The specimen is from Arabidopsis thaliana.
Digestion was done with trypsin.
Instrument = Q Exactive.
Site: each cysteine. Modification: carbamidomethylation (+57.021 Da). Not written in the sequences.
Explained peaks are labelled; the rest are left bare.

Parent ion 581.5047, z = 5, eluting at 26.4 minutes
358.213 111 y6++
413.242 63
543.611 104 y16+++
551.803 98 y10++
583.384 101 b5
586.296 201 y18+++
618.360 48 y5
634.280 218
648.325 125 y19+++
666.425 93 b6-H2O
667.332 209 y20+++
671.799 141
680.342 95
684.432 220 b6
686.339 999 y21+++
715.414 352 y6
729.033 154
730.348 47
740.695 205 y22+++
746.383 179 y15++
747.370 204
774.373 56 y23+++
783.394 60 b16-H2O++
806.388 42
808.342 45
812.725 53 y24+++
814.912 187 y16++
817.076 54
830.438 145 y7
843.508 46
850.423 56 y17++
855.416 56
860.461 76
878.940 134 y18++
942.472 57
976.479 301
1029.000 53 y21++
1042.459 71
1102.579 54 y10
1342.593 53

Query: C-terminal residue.
Arginine (R)

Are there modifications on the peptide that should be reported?
No reportable modification.

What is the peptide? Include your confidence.
KIIIDTYGGWGAHGGGAFSGKDPTKVDR
Assignment confidence: 99%

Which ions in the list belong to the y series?
y5, y6, y7, y10, y15, y16, y17, y18, y19, y20, y21, y22, y23 and y24.

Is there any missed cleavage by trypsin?
3 altogether: after K1, K21 and K25.

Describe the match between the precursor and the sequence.
Theory gives m/z 581.5018; the error is then +5.0 ppm.